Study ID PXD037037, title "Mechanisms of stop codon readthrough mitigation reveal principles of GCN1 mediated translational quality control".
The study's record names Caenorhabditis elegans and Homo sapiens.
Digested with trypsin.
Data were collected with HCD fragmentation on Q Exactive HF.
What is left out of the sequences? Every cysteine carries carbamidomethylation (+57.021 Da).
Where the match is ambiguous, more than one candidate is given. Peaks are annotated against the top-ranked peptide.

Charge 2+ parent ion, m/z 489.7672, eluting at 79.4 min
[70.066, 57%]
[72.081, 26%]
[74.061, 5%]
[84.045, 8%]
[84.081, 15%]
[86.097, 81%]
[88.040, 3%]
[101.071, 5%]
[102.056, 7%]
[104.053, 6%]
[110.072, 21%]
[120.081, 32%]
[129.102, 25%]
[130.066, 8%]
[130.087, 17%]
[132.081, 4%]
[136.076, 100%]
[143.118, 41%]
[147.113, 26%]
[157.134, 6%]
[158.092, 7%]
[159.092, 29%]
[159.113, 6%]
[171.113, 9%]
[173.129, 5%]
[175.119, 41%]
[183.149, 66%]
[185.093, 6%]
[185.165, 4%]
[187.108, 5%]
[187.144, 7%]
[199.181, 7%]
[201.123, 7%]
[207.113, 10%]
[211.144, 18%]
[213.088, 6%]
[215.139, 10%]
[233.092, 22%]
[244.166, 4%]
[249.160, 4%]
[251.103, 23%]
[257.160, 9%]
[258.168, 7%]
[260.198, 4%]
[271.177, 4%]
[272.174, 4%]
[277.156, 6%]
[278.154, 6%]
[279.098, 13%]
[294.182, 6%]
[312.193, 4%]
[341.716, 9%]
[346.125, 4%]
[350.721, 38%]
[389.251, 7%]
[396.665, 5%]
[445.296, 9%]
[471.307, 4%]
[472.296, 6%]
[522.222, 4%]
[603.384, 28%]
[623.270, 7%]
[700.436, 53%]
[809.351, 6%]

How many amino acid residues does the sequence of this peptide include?
The peptide is 8 residues long.

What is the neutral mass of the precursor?
977.520 Da, calculated as (m/z − 1.00728) × 2.

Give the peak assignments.
y1 +R = 175.119 | y3 +TL = 389.251 | y5 +IT = 603.384 | y6 +P = 700.436 | y6^2+ = 350.721 | b2 +YD = 279.098 | y1-NH3 = 158.092 | y2-NH3 = 271.177 | y6-H2O^2+ = 341.716 | a2 = 251.103 | int(PI-CO) = 183.149 | int(DP-CO) = 185.093 | int(IT-CO) = 187.144 | int(PI) = 211.144 | int(DP) = 213.088 | int(IT) = 215.139 | int(PIT-H2O) = 294.182 | int(PIT) = 312.193 | imm P = 70.066 | imm T = 74.061 | imm L/I = 86.097 | imm D = 88.040 | imm Y = 136.076

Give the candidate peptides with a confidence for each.
* YDPITTLR (confidence 95%)

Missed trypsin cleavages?
No, none.

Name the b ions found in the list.
b2.